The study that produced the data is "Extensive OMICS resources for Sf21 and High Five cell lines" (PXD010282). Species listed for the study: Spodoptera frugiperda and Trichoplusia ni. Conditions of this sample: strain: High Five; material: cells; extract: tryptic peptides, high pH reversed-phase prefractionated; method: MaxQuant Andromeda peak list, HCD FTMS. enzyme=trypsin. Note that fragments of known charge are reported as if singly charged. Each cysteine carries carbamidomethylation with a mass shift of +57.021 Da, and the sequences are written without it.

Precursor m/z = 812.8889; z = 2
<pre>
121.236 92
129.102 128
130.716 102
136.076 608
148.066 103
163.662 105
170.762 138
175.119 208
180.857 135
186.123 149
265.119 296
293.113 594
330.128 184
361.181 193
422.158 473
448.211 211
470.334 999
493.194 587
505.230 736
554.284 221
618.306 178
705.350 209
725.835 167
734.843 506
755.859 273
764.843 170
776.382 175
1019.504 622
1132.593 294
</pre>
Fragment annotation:
  448.211 y4
  505.230 y5
  618.306 y6
  705.350 y7
  776.382 y8
  1019.504 y11
  1132.593 y12
  293.113 b2
  422.158 b3
  493.194 b4
  265.119 a2
  186.123 GK internal
  330.128 EEA internal
  136.076 imm Y
Best hit: YEEAIAATASLGKGDE, probability 0.99
Modified residues: none | Chemical formula: C69H109N17O28 | Calculated mass: 1623.7628 Da | Precursor mass error: +0.3 ppm | Matched intensity: 60% | Bond coverage: 9 of 15 | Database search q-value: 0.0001 | Protein: Endoplasmic reticulum transmembrane protein (LOC113503602, A0A7E5WL34) | Protein's organism: Trichoplusia ni | Order not shown by the fragments: Y1-E2, A6-T8, K13-E16